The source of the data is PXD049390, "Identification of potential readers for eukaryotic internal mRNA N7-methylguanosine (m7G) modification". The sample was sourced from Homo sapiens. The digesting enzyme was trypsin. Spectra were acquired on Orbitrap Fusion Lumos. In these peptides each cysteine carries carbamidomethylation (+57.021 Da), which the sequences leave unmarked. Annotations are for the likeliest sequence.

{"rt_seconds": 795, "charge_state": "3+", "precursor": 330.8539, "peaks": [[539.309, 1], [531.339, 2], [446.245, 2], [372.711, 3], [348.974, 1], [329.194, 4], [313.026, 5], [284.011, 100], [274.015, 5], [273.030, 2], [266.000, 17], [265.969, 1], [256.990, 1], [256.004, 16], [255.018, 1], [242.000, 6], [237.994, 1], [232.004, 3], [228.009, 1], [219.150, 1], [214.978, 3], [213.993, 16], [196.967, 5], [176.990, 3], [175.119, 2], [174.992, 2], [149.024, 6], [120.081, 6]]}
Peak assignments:
175.119	y(1) +R
329.194	y(3) +PG
372.711	y(7)++
446.245	y(8)++ +F
539.309	y(5)-NH3
219.150	a(2)
120.081	immonium F
Interpretation: VFSTARPGR - 0.90
Modifications: none | Elemental formula: C43H71N15O12 | Calculated mass: 989.5407 Da | Mass error: -0.8 ppm | Bond coverage: 4 of 8 | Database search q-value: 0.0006 | From protein: Telomerase Cajal body protein 1 (WRAP53, Q9BUR4) | Taxon: Homo sapiens